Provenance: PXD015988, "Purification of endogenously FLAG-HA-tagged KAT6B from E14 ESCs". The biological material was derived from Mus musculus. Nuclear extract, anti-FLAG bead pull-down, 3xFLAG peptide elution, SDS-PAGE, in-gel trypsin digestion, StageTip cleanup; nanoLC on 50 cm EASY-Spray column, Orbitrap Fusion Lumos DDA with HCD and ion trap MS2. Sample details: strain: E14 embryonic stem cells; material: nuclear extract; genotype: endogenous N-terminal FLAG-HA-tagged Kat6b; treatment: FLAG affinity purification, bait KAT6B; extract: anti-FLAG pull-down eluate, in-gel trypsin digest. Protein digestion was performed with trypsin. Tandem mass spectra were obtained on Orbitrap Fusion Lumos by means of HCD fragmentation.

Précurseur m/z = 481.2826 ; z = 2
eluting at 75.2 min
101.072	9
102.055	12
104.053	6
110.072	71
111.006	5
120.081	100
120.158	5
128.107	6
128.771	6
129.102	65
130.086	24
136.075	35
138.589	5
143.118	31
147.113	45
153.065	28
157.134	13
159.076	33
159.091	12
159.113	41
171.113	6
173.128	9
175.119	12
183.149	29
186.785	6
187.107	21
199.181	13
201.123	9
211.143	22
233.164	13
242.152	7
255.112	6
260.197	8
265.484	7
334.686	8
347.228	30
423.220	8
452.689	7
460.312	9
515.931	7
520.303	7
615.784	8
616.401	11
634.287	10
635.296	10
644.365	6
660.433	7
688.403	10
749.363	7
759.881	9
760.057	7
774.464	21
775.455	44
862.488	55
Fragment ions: 147.113 [y1] | 260.197 [y2] | 347.228 [y3] | 460.312 [y4] | 660.433 [y6] | 775.455 [y7] | 862.488 [y8] | 187.107 [b2] | 129.102 [y1-H2O] | 130.086 [y1-NH3] | 159.113 [a2]
Suggested sequence: VSDSLLSLK [high]
Modified residues: none; Intensity explained: 35%; Bond coverage: 7 of 8; Neutral mass: 960.551 Da